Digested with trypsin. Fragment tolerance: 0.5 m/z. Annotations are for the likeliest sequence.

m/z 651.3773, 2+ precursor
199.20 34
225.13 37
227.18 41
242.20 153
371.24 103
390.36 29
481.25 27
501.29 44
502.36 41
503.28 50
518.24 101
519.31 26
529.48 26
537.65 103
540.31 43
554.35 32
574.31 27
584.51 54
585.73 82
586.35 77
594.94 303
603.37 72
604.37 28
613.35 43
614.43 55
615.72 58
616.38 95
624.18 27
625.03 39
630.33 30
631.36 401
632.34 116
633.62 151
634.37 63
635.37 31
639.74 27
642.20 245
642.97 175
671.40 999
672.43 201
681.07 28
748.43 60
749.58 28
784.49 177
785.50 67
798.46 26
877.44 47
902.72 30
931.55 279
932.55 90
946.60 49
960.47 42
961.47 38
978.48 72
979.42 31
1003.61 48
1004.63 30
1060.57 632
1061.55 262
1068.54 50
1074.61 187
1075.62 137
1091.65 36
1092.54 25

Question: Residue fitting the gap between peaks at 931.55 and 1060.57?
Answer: The gap is 129.02, which matches glutamate (E), residue mass 129.04.

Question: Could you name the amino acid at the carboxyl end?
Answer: K, lysine.

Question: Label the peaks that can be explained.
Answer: 671.40: y6; 1060.57: y9; 631.36: b5; 594.94: y10++; 931.55: y8; 1061.55: y9 isotope; 642.20: prec-H2O++; 672.43: y6 isotope; 784.49: y7; 242.20: b2; 632.34: b5 isotope; 371.24: b3; 518.24: b4; 932.55: y8 isotope; 603.37: a5; 785.50: y7 isotope; 1068.54: b9; 501.29: b4-NH3; 613.35: b5-H2O; 225.13: b2-NH3; 574.31: y5; 519.31: b4 isotope

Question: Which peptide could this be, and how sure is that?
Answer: LQEFIPNLLSK
ID confidence: near certain, 99%

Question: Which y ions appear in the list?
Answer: y5, y6, y7, y8, y9 and y10.